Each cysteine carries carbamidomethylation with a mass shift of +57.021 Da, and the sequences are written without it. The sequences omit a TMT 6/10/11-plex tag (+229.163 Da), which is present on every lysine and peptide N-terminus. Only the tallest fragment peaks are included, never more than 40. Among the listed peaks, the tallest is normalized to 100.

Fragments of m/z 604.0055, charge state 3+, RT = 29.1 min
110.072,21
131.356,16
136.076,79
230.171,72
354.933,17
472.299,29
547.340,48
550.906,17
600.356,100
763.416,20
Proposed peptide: LEQYTTAVQGNK
Probability correct: 90%
Formula: C74[13C]8H134N18[15N]2O25 | Calculated mass: 1809.0038 Da | Intensity explained: 83% | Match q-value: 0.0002 | Protein's organism: Danio rerio | Observed mass: 1808.995 Da | Stretches of unproven order: L1-E2, T5-Q9, G10-K12
Labelled peaks:
immonium Y: 136.076
tag ion: 230.171
b2: 472.299
y3: 547.340
b3: 600.356
b4: 763.416

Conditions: The sample is from Danio rerio. Recorded for this sample: material: testis; time: 21 days exposure. Proteins were cut into peptides with trypsin. Which instrument? Q Exactive.